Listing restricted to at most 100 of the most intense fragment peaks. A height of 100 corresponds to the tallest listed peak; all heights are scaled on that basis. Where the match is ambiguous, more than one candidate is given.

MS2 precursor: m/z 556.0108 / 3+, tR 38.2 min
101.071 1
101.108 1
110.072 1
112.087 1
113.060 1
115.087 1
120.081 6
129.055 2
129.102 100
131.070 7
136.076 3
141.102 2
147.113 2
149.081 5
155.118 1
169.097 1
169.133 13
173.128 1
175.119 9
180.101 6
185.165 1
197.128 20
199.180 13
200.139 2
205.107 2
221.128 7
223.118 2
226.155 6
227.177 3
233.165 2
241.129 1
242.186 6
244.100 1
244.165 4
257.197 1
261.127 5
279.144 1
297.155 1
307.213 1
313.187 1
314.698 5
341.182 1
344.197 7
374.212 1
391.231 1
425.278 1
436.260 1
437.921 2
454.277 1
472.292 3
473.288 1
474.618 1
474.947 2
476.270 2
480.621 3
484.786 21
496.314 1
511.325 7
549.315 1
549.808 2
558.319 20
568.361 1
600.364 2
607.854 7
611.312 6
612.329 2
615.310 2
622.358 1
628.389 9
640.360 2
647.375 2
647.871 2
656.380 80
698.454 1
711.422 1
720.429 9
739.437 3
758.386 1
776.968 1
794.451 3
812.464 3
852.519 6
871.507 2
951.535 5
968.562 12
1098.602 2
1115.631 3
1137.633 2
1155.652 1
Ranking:
* LLKPVFPGSVPSIRR | 99%
Modifications: none
Formula: C78H132N22O18
Calculated monoisotopic mass: 1665.0090 Da
Error: +0.9 ppm
Bonds covered: 9 of 14
Source protein: UDP-glucose:glycoprotein glucosyltransferase 2 (UGGT2, Q9NYU1)
Taxon: Homo sapiens
Order not shown by the fragments: G8-V10, P11-R14
Assignments: 101.108 = imm. K, 112.087 = imm. R-NH3, 120.081 = imm. F, 169.133 = b3-H2O++, 175.119 = y1, 197.128 = PV internal, 199.180 = a2, 226.155 = KP internal, 227.177 = b2, 242.186 = LK internal, 314.698 = y5++, 341.182 = PGSV internal, 344.197 = PVF internal, 436.260 = y8++, 437.921 = y12+++, 454.277 = PSIR internal, 472.292 = KPVF internal, 476.270 = y9-NH3++, 480.621 = y13+++, 484.786 = y9++, 549.315 = y10-H2O++, 549.808 = y10-NH3++, 558.319 = y10++, 607.854 = y11++, 628.389 = y5, 647.375 = y12-H2O++, 647.871 = y12-NH3++, 656.380 = y12++, 698.454 = b6, 711.422 = y13-H2O++, 720.429 = y13++, 776.968 = y14++, 871.507 = y8, 951.535 = y9-NH3, 968.562 = y9, 1098.602 = y10-NH3, 1115.631 = y10
Probably mixed in: IM[Oxidation]LVEPPVAK/2 at m/z 556.82, with 147.113 = y1, 261.127 = b2, 374.212 = b3, 511.325 = y5, 739.437 = y7, 852.519 = y8

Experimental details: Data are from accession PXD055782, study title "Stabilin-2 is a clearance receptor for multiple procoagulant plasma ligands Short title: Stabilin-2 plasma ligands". Organism of origin: Homo sapiens. The sample: material: cultured cells incubated with human plasma; treatment: human plasma and biotin (TurboID proximity labeling); extract: streptavidin pull-down of biotinylated proteins. Peptides were produced with trypsin as the protease. Spectra from Q Exactive, fragmentation method HCD.